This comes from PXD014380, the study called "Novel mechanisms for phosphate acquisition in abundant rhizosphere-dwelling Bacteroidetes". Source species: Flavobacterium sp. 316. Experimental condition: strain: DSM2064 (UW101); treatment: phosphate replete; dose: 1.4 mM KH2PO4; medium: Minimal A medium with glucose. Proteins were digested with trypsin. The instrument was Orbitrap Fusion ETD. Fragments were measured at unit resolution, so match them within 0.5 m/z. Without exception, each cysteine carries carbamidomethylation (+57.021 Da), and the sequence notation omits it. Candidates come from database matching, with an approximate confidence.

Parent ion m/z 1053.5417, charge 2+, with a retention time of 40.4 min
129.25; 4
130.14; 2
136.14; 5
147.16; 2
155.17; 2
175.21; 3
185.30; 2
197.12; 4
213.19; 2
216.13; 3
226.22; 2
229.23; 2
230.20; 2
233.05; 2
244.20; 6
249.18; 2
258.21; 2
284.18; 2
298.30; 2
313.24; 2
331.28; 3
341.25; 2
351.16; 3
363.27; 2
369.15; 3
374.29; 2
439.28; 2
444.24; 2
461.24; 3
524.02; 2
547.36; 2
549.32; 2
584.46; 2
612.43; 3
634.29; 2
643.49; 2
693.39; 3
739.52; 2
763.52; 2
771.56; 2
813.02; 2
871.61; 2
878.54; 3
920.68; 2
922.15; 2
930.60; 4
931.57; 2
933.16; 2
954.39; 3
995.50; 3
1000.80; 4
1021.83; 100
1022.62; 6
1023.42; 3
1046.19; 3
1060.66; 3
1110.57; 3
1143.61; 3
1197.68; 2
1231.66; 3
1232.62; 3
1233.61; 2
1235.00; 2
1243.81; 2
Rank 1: GRVIGEQLEM[Oxidation]VGQSGAFVGR
Confidence: probable, 90%
Molecular formula: C89H148N28O29S
Precursor error: +0.0 ppm
Share of listed intensity explained: 9%
Bond coverage: 6 of 19
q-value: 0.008
Observed mass: 2105.069 Da
Order not fixed by the main ion series: G1-E6, Q7-V11, G12-Q13, S14-G15, A16-F17, V18-G19
Peak labels: 175.21 = y1; 197.12 = b2-NH3; 331.28 = y3; 461.24 = y4-NH3; 549.32 = y5; 612.43 = b6; 693.39 = y7; 878.54 = y9